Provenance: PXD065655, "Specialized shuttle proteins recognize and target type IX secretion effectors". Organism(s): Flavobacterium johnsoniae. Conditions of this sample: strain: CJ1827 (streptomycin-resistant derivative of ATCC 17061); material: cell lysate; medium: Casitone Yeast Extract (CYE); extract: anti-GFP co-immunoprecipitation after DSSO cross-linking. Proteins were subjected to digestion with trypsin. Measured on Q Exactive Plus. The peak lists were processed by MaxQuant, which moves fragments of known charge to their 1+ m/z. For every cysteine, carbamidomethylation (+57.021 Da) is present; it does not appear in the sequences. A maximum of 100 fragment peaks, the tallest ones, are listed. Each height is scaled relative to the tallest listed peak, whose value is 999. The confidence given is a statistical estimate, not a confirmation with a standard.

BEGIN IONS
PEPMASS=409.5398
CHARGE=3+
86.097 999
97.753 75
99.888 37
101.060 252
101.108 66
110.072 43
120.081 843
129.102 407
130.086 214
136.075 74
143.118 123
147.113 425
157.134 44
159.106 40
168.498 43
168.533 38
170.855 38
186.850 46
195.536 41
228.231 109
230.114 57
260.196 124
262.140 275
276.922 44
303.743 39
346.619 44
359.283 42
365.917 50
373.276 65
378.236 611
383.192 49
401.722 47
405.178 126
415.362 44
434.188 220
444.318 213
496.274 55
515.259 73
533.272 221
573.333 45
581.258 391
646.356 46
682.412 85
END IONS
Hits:
1) KFGEAIFGDDK (high)
Formula: C56H83N13O18
Monoisotopic mass: 1225.5979 Da
Precursor mass error: -0.3 ppm
Intensity explained: 63%
Bond coverage: 6 of 10
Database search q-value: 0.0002
Protein's organism: Flavobacterium johnsoniae
Neutral mass: 1225.598 Da
Fragment ions: [(86.097, "imm L/I"), (101.108, "a1"), (120.081, "imm F"), (129.102, "y1-H2O"), (130.086, "y1-NH3"), (147.113, "y1"), (262.140, "y2"), (383.192, "y7^2+"), (405.178, "internal FGEA"), (434.188, "y4"), (515.259, "b5-H2O"), (533.272, "b5"), (581.258, "y5"), (646.356, "b6")]